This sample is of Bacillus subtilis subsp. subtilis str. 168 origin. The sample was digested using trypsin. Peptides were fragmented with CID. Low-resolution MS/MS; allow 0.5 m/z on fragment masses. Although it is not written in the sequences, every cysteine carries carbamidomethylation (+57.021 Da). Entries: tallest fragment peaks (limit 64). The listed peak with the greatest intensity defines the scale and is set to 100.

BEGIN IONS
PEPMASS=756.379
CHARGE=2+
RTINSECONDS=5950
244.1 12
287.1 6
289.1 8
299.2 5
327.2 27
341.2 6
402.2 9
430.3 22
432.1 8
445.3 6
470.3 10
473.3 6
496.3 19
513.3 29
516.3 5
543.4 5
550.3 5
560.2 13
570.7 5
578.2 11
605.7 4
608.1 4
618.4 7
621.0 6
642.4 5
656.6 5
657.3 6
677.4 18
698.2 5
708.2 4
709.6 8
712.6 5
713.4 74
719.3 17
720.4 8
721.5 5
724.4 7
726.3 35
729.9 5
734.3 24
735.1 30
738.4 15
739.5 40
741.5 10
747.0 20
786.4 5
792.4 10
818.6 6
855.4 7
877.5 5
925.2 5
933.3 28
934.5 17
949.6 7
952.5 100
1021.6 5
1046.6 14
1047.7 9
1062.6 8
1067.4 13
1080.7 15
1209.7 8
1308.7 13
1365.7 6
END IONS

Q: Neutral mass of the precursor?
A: It is 1510.743 Da, since (m/z − 1.00728) × 2 gives that value.

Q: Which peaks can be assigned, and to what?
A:
ion	m/z
y4	445.3
y5	516.3
y7	726.3
y8	855.4
y9	952.5
y10	1080.7
y11++	621.0
y12++	677.4
b3	432.1
b4	560.2
b5	657.3
b6	786.4
b9	1067.4
b11	1308.7
b12	1365.7
y3-H2O	299.2
y10-H2O	1062.6
a2	244.1

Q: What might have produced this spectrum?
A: (+43.01)-DLCQPEPLAQIGK
Assignment confidence: strong